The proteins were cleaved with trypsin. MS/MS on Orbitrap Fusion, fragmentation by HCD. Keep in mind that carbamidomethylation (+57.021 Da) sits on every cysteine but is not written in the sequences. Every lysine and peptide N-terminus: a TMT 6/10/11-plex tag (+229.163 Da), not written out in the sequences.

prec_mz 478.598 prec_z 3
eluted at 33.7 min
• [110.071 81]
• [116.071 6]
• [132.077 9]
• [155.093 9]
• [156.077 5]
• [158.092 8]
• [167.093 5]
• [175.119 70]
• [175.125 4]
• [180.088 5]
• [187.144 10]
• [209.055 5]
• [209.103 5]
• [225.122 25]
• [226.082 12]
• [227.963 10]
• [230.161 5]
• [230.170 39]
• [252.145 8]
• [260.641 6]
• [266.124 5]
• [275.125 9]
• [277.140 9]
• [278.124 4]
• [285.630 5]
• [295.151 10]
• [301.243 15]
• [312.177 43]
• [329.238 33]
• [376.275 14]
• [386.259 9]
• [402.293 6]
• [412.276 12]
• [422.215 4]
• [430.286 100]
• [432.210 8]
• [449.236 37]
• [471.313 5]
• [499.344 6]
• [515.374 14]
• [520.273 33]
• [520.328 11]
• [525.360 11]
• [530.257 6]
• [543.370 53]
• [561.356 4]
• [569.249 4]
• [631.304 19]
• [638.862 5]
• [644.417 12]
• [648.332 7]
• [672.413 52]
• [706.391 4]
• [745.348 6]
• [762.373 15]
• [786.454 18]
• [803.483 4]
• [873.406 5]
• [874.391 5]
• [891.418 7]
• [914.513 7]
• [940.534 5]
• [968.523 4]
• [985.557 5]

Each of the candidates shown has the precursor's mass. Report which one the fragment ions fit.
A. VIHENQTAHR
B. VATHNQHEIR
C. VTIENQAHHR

C
b and y ions matched: 3 for A, 2 for B and 16 for C.

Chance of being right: 99%
Assignments: {"110.071": "imm(H)", "158.092": "y1-NH3", "175.119": "y1", "209.103": "AH internal", "225.122": "y3++", "230.170": "intact tag", "260.641": "y4++", "275.125": "HH internal", "295.151": "y2-NH3", "301.243": "a1", "312.177": "y2", "329.238": "b1", "402.293": "a2", "412.276": "b2-H2O", "430.286": "b2", "432.210": "y3-NH3", "449.236": "y3", "515.374": "a3", "520.273": "y4", "525.360": "b3-H2O", "543.370": "b3", "631.304": "y5-NH3", "644.417": "a4", "648.332": "y5", "672.413": "b4", "745.348": "y6-NH3", "762.373": "y6", "786.454": "b5", "873.406": "y7-H2O", "874.391": "y7-NH3", "891.418": "y7", "914.513": "b6", "968.523": "b7-NH3", "985.557": "b7"}